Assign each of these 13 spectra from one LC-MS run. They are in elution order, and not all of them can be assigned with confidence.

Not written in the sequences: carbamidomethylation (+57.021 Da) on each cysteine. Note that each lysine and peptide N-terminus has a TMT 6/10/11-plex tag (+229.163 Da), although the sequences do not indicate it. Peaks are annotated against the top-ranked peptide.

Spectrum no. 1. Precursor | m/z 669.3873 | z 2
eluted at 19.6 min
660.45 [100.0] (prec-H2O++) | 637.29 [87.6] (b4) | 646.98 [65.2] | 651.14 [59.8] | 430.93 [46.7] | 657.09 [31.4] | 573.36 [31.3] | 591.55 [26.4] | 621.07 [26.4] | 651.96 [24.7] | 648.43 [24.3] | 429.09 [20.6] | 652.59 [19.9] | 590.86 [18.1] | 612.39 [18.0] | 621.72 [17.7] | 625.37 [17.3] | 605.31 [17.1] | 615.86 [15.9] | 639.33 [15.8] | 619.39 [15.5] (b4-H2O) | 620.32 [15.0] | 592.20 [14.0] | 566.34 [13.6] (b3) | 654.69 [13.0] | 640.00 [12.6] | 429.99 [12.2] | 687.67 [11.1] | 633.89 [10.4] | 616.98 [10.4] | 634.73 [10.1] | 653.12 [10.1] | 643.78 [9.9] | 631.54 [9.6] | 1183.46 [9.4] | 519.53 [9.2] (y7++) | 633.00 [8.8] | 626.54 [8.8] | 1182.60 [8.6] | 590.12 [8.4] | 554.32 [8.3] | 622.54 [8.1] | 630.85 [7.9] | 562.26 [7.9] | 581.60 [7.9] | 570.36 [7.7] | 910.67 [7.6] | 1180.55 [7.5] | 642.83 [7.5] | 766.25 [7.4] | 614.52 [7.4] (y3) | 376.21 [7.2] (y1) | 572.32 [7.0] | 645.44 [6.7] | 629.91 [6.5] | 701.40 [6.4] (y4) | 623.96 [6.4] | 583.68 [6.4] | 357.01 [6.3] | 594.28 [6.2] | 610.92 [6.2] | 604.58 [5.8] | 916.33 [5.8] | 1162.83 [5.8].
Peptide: AHQASHTK
P(correct): 0.70

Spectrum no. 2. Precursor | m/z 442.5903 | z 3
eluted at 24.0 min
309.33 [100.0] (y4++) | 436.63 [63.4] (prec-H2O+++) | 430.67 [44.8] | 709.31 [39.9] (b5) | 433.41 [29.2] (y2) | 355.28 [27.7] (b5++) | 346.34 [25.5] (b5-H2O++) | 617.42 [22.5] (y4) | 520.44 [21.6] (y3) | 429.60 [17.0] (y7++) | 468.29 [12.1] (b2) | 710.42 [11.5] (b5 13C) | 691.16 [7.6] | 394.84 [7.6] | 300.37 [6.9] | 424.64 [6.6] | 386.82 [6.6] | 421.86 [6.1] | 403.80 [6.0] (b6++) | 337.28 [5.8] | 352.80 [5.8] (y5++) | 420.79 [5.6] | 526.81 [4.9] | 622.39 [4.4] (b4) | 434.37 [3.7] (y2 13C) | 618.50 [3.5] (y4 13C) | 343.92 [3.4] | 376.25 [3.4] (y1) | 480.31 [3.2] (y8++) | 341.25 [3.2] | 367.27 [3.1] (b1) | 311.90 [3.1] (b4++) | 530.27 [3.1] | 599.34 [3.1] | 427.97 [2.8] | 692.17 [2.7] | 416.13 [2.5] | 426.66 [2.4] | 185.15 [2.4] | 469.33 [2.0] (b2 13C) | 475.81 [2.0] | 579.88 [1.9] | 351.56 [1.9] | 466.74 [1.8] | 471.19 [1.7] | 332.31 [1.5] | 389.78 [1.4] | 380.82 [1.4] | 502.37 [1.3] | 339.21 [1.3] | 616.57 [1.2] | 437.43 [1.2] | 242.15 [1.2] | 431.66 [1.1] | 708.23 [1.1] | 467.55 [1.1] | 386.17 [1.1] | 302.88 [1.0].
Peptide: HTPGSPSGK
P(correct): 0.99
Share of listed intensity explained: 73%
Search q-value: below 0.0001
Organism: Mus musculus
Order not shown by the fragments: P3-G4

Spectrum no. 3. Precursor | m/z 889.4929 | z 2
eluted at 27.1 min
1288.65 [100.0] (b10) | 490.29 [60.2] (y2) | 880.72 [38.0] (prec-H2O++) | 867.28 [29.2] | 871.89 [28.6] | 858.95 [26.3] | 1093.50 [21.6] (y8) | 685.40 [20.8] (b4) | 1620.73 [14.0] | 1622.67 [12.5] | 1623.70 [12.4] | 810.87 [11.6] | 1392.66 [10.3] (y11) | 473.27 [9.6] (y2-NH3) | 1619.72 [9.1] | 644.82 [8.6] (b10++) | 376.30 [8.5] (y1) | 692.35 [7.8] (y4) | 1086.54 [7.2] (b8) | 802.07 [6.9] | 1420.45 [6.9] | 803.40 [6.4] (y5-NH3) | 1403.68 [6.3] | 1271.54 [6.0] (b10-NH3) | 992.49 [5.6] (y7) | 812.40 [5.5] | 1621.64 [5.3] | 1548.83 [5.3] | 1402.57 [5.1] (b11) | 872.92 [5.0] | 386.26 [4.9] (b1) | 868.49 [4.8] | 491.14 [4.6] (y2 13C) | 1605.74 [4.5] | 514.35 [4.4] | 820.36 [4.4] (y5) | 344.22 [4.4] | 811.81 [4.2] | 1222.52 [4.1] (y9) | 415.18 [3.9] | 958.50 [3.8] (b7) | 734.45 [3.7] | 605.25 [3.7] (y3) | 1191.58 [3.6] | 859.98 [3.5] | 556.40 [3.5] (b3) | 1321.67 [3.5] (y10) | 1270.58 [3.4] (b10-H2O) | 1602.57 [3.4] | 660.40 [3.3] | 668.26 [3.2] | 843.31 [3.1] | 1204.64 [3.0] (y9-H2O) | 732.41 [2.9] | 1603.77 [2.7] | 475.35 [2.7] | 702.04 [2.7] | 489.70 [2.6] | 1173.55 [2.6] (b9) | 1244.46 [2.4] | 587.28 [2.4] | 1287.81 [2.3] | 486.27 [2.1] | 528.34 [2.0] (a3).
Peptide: RAVETTAQSDNK
P(correct): 0.99
Share of listed intensity explained: 58%
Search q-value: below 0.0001
Organism: Mus musculus
Order not shown by the fragments: T6-A7

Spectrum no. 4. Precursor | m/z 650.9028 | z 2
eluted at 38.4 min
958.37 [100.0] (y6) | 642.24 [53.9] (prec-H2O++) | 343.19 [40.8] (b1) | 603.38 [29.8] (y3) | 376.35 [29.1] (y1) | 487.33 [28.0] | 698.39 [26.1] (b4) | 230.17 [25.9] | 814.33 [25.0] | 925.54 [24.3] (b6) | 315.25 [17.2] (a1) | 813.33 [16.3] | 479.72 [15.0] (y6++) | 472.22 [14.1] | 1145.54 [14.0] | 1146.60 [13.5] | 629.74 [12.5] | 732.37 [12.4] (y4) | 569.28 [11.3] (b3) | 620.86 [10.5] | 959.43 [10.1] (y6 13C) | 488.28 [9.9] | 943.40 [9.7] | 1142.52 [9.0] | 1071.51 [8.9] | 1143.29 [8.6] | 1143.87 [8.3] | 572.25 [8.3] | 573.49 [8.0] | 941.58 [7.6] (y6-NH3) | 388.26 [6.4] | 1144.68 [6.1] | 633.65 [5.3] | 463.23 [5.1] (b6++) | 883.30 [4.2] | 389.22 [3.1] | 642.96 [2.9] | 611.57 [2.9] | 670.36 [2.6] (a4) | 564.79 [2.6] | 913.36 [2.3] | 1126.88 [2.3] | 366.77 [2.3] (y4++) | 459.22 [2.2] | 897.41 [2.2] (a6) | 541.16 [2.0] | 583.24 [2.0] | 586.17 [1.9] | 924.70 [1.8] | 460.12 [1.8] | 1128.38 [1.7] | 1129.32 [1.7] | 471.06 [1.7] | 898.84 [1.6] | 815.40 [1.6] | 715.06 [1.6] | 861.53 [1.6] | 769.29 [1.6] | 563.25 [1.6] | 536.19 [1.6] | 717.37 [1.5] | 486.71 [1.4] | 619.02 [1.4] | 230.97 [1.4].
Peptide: LPEEARK
P(correct): 0.99
Share of listed intensity explained: 56%
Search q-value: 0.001
Order not shown by the fragments: P2-E3, A5-R6

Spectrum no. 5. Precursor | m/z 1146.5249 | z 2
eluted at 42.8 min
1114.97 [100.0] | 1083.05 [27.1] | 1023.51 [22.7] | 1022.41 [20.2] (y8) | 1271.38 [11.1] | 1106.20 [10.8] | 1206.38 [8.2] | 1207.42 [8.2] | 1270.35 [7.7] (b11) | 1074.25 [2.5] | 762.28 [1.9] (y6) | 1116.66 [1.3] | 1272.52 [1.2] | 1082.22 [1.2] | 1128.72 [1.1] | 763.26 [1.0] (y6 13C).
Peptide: M[Oxidation]GGGGTMNM[Oxidation]GDPYGSGGQK
P(correct): 0.25
Next best: M[Oxidation]GGGGTM[Oxidation]NMGDPYGSGGQK, probability 0.20; MGGGGTM[Oxidation]NM[Oxidation]GDPYGSGGQK, probability 0.15

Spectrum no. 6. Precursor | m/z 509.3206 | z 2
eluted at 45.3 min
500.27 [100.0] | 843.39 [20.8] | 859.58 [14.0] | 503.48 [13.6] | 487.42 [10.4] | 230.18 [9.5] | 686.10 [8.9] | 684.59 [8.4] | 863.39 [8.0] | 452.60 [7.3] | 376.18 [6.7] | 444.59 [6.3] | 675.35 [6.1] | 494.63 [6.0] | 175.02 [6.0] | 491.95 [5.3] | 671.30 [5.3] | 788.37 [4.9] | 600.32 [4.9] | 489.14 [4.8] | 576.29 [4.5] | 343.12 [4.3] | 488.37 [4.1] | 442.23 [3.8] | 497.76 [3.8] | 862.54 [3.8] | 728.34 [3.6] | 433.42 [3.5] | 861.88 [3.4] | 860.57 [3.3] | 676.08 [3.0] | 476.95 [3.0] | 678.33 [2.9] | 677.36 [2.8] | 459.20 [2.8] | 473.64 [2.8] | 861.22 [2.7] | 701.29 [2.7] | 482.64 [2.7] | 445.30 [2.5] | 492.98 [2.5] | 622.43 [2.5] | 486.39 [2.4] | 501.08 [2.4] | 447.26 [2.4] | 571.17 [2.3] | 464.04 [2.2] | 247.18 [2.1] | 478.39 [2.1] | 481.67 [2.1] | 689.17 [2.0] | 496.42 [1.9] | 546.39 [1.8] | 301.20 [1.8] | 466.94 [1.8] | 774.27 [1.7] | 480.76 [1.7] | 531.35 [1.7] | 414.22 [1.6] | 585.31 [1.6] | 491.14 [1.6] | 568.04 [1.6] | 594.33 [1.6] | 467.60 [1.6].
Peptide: unidentified

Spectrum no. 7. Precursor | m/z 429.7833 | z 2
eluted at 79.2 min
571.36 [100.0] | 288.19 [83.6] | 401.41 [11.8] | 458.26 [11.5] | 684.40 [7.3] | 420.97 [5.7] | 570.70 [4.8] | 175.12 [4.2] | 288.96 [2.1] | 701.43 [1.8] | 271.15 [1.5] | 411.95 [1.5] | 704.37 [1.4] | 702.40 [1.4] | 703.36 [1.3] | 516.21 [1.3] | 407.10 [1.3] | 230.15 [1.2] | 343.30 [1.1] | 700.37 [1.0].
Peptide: none found

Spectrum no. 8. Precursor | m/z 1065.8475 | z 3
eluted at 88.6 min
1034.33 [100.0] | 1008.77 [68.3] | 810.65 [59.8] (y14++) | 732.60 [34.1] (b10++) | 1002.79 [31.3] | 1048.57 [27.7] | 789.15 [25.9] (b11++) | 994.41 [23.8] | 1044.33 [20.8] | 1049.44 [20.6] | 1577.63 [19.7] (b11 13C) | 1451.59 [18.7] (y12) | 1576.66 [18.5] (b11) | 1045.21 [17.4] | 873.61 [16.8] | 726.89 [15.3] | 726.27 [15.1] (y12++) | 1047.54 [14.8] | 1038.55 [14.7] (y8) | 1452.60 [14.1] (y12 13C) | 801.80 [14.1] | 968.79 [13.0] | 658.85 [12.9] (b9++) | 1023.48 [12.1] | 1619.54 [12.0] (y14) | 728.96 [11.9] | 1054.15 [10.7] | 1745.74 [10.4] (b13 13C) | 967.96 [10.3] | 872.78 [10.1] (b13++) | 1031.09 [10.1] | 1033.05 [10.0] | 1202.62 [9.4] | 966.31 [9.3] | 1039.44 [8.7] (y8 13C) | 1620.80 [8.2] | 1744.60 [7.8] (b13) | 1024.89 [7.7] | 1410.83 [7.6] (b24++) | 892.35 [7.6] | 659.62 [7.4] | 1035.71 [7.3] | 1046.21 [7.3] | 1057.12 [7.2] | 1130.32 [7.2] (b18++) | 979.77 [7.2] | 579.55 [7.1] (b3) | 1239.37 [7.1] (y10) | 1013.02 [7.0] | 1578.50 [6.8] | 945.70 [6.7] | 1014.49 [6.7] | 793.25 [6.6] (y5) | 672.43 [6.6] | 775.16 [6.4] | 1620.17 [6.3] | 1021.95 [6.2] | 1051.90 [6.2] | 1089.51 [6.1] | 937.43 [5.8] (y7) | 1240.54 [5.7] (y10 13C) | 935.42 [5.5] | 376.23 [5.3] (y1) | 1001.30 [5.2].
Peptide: HIVSWGYEDM[Oxidation]LPAPDSNTGSSSENK
P(correct): 0.90
Share of listed intensity explained: 36%
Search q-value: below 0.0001
Organism: Mus musculus
Order not shown by the fragments: H1-V3, S4-D9, P12-A13, P14-D15, S16-N17, G19-S20, S21-N24

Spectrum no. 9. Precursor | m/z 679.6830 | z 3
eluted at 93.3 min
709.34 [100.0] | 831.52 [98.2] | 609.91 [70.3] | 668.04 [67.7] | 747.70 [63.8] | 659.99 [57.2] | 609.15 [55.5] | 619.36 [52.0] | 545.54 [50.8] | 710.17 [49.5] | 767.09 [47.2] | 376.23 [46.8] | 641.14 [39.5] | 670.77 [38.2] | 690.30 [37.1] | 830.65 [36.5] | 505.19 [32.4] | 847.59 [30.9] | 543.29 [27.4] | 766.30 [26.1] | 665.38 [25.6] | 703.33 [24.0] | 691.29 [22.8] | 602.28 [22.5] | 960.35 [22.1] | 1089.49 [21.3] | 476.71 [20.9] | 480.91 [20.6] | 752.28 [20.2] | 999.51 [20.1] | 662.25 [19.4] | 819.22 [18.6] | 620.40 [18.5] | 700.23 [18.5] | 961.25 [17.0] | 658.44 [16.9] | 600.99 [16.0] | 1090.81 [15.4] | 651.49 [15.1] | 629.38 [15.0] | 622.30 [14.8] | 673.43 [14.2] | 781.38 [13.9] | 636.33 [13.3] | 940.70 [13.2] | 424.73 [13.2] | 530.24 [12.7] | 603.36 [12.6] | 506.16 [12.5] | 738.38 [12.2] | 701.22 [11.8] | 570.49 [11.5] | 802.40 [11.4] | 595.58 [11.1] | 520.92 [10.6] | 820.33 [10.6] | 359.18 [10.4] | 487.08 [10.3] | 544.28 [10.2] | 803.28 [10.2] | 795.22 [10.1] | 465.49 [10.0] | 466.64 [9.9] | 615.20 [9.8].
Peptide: unidentified

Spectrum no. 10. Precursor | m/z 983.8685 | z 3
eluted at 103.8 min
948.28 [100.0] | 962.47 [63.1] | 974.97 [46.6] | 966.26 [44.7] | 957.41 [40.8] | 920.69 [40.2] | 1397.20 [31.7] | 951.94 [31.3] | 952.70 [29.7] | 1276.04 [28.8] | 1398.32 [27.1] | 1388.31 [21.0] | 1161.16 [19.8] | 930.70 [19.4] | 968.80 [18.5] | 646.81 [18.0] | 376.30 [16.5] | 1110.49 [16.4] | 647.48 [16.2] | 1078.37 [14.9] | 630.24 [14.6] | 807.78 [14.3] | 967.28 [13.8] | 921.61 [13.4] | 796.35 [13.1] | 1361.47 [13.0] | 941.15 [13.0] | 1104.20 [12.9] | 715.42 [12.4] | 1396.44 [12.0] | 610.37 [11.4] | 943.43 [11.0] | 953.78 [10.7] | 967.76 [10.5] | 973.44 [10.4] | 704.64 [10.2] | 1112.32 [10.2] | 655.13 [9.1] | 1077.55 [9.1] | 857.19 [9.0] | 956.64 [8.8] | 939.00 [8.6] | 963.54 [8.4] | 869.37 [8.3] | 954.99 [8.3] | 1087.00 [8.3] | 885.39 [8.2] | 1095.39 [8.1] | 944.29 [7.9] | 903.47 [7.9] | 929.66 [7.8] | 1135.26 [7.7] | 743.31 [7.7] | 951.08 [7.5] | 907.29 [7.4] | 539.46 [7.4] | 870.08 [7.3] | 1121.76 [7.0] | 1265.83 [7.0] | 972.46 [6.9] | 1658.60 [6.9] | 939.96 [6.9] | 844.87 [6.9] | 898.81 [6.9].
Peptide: no confident match

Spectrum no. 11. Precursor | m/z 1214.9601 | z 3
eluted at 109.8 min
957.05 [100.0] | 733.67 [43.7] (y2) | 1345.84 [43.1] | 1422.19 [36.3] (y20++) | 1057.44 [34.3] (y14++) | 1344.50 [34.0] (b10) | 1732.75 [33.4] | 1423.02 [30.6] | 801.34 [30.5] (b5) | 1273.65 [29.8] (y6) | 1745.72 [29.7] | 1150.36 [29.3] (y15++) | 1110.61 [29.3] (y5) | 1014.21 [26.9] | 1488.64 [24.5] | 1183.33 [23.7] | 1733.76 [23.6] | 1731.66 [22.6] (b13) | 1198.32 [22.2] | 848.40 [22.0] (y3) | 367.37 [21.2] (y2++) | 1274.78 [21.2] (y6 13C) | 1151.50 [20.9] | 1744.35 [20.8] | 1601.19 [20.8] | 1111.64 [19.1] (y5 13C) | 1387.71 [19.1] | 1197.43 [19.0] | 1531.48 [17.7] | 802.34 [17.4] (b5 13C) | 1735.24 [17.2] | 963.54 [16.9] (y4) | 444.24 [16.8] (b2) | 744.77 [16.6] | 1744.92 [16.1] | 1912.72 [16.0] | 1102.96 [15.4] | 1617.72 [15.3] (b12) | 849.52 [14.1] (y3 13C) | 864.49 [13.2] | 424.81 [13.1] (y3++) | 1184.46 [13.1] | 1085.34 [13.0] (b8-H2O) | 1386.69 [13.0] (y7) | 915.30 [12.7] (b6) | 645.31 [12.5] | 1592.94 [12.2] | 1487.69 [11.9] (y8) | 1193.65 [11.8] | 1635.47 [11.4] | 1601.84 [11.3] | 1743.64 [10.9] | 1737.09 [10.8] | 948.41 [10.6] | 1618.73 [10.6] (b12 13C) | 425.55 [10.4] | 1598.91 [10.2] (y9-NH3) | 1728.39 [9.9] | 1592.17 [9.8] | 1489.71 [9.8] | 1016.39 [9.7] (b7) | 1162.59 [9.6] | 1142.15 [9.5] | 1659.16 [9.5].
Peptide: VDQNDNTSLQWSNPAQQTLYFDDKK
P(correct): 0.99
Share of listed intensity explained: 42%
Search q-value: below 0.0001
Organism: Mus musculus
Order not shown by the fragments: V1-D2, Q3-D5, S8-Q10, P14-Q17

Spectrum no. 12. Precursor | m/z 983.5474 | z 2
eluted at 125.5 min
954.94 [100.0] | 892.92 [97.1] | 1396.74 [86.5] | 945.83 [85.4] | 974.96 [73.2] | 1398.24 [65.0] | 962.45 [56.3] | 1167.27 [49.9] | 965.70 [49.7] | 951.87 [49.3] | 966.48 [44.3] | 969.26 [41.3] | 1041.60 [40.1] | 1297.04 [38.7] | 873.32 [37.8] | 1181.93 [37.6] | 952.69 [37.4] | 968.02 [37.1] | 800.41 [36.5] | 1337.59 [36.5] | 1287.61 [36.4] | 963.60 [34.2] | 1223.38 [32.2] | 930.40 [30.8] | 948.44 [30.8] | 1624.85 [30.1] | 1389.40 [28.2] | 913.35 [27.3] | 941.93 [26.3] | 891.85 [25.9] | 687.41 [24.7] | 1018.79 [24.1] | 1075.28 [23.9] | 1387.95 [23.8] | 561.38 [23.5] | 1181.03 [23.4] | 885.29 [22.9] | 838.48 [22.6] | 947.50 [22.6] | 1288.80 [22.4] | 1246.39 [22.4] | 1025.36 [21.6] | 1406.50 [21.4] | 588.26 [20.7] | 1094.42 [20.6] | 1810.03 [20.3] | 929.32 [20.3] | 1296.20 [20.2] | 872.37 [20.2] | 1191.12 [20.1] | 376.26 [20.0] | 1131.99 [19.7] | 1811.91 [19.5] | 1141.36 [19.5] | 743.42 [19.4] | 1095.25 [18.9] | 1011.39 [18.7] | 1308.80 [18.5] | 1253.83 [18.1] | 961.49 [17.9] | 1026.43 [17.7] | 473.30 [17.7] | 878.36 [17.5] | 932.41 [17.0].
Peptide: not identified

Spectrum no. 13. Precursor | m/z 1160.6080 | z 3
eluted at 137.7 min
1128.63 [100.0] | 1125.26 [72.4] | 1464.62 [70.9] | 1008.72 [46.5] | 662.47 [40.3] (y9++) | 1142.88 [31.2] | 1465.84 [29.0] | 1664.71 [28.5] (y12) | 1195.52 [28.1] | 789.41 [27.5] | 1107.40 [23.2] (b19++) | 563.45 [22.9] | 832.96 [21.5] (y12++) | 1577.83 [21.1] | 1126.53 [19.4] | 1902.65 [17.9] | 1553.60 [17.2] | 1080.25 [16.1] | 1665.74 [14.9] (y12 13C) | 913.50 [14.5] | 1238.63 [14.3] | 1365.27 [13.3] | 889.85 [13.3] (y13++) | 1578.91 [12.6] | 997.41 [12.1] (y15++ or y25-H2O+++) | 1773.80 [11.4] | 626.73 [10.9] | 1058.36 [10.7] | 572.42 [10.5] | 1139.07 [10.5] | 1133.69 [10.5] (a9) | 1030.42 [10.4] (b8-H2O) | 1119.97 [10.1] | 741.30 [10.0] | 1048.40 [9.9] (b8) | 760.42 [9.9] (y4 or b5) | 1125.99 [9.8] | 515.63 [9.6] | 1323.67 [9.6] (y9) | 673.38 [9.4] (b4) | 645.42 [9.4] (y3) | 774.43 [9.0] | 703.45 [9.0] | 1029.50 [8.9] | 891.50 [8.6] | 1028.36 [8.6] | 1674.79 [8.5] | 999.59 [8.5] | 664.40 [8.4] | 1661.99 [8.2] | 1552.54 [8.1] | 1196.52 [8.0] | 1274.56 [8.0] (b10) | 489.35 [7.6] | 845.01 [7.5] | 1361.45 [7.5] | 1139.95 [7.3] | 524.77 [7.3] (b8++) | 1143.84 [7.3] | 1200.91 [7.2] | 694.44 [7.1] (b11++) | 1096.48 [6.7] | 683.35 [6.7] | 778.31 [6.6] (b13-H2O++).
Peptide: DQSLSSNSILLVSELPEDGFTEEDIRK
P(correct): 0.90
Share of listed intensity explained: 24%
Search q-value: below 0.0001
Order not shown by the fragments: D1-L4, S5-S8, V12-E14, P16-D18, F20-D24, I25-K27

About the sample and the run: The sample was sourced from Mus musculus. The study asks how loss of the kinases NDR1 and NDR2 in neurons affects brain proteostasis, endocytosis and autophagy. Hippocampi from five neuron-specific Ndr1/2 double knockout mice and five control littermates at postnatal day 20 were TMT 10-plex labelled and analysed for total proteome and phosphoproteome. Only two runs are deposited: one high-pH fraction of the total proteome acquired with two fragmentation methods. Sample details: strain: C57BL/6J background; material: hippocampus; time: postnatal day 20; extract: total proteome (phospho-enrichment flow-through), high-pH reversed-phase fraction; tmt mix: 5 control and 5 Ndr1/2 double knockout hippocampi; fraction: high-pH fraction 4. enzyme=trypsin. Fragment spectra were generated by CID and measured on Orbitrap Eclipse. MS2 resolution: low (0.5 m/z tolerance).